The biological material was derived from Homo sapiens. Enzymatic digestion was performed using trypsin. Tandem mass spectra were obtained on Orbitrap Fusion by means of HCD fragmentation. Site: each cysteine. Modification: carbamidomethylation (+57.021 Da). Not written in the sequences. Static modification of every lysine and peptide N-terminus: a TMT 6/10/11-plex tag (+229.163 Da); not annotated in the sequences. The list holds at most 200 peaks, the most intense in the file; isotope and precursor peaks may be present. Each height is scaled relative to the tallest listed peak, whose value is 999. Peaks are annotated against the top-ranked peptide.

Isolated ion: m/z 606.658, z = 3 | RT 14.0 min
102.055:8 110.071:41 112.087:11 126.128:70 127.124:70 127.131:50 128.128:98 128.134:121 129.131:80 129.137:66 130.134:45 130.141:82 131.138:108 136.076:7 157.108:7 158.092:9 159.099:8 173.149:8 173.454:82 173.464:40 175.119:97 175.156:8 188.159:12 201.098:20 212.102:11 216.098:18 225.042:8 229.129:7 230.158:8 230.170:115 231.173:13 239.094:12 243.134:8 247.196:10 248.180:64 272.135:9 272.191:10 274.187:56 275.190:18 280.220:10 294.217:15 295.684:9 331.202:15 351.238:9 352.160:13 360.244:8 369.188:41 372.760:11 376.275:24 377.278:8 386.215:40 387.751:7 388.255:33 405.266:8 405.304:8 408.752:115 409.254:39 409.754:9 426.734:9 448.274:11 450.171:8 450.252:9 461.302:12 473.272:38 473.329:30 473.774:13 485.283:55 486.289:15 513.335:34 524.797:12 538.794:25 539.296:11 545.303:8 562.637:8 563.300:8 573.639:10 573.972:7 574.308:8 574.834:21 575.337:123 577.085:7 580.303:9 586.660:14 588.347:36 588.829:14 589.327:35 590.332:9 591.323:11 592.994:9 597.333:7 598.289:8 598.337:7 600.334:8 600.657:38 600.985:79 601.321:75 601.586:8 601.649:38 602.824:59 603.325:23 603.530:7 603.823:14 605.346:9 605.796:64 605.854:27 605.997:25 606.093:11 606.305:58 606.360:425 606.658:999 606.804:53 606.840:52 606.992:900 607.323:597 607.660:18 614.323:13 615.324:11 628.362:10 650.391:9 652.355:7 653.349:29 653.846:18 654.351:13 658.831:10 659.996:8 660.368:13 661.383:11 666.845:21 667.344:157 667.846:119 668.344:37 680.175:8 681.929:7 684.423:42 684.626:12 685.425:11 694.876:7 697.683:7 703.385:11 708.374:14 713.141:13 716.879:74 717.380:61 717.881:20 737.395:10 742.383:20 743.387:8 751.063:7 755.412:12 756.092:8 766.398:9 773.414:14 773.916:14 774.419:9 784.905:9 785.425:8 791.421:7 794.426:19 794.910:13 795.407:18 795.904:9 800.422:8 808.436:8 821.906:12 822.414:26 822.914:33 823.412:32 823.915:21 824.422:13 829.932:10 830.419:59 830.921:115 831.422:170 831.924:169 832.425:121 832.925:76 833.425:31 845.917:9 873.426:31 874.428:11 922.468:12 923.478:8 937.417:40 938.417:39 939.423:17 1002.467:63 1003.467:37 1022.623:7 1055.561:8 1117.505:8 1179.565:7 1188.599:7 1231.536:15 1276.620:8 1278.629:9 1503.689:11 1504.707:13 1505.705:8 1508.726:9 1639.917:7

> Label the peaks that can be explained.
y1 175.119 | y3 386.215 | y4 485.283 | y5 614.323 | y6 742.383 | y7 873.426 | y8 1002.467 | y10 1231.536 | b1++ 294.217 | b2++ 351.238 | b3++ 408.752 | b4++ 473.272 | b5++ 538.794 | b6++ 602.824 | b7++ 667.344 | b8++ 716.879 | y1-H2O 157.108 | y1-NH3 158.092 | y2-NH3 272.135 | y3-NH3 369.188 | b7-NH3++ 658.831 | precursor-H2O+++ 600.657 | precursor-NH3+++ 600.985 | precursor+++ 606.658 | imm. E 102.055 | imm. R-NH3 112.087 | tag ion 230.170 | reporter 126.128 | reporter 127.124 | reporter 127.131 | reporter 128.128 | reporter 128.134 | reporter 129.131 | reporter 129.137 | reporter 130.134 | reporter 130.141 | reporter 131.138 | tag ion isotope 231.173 | b3++ isotope 409.254 | b3++ 2nd isotope 409.754 | b4++ isotope 473.774 | y4 isotope 486.289 | b5++ isotope 539.296 | precursor-NH3+++ isotope 601.321 | b6++ isotope 603.325 | b6++ 2nd isotope 603.823 | precursor+++ isotope 606.992 | precursor+++ 2nd isotope 607.323 | precursor+++ 3rd isotope 607.660 | b7++ isotope 667.846 | b7++ 2nd isotope 668.344 | b8++ isotope 717.380 | b8++ 2nd isotope 717.881 | y6 isotope 743.387 | y7 isotope 874.428 | y8 isotope 1003.467

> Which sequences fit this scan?
KNDEMQEVPNR 99%

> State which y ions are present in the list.
y1, y3, y4, y5, y6, y7, y8 and y10.

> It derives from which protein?
Sperm protein associated with the nucleus on the X chromosome N3 (SPANXN3, Q5MJ09), residues 23 to 33.

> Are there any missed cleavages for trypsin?
Cleavage did not occur after K1; the total is 1.